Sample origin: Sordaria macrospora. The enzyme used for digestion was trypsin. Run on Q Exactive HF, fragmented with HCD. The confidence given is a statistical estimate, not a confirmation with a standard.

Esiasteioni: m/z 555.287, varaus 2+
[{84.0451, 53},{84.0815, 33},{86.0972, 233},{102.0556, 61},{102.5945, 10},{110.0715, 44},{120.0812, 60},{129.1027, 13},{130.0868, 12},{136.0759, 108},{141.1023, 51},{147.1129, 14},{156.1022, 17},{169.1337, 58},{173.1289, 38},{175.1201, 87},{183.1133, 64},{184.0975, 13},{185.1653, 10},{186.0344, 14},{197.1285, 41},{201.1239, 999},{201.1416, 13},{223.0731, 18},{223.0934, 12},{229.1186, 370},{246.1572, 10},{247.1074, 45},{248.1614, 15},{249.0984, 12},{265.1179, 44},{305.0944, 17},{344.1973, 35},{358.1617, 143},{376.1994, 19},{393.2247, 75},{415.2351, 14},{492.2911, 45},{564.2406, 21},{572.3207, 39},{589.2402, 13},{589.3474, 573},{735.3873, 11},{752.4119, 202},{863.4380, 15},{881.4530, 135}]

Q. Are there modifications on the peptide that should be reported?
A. No, nothing to report.

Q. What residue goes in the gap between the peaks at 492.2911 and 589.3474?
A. Here the gap is 97.0563, a match for proline (P) with its residue mass of 97.0528.

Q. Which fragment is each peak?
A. Imm-E-H2O at 84.0451, Imm-L/I at 86.0972, Imm-E at 102.0556, Imm-F at 120.0812, Imm-Y at 136.0759, internal PV-CO at 169.1337, y1 at 175.1201, internal PV at 197.1285, a2 at 201.1239, b2 at 229.1186, y2 at 246.1572, internal PVF at 344.1973, b3 at 358.1617, y3-NH3 at 376.1994, y3 at 393.2247, internal PVFA at 415.2351, y4 at 492.2911, y5-NH3 at 572.3207, y5 at 589.3474, y6-NH3 at 735.3873, y6 at 752.4119, y7-H2O at 863.4380, y7 at 881.4530

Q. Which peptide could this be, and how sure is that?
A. DLEYPVFAR 99%